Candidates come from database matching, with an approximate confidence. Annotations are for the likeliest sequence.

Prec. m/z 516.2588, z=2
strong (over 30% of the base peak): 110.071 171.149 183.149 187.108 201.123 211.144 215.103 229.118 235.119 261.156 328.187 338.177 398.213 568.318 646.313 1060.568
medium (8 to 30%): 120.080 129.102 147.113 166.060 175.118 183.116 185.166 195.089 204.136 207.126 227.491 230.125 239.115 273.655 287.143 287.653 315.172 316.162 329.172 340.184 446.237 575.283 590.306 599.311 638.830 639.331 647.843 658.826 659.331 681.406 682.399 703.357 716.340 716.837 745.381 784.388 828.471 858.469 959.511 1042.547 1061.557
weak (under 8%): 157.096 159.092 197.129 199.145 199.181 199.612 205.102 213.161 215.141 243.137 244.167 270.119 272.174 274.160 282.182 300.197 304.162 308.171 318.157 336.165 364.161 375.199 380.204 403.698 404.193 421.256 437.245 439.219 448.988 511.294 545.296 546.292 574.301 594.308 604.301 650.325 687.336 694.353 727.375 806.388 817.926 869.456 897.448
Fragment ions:
y1 +R	175.118
y2 +E	304.162
y3 +A	375.199
y4 +A	446.237
y5 +E	575.283
y6 +A	646.313
y7 +V	745.381
y8 +L	858.469
b2 +[Acetyl]-ML	287.143
y7-H2O	727.375
Possible peptides:
* [Acetyl]-MLVAEAAER: 0.90
Mods: acetylation on the N-terminus; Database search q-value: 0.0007; Species: Bos taurus; Observed mass: 1030.503 Da
Apparently also in the isolation window: IDVVPIEPHTMFLGIHGGK, charge 4, m/z 515.78; its peaks: y1 147.113, y2 204.136, b2 229.118, y3 261.156, b3 328.187, y4 398.213, y6 568.318, y7 681.406, y8 828.471, y9 959.511, y10 1060.568

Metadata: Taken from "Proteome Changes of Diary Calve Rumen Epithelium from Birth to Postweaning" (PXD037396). The biological material was derived from Bos taurus. Enzyme used for proteolysis: trypsin. Instrument: Q Exactive HF, HCD.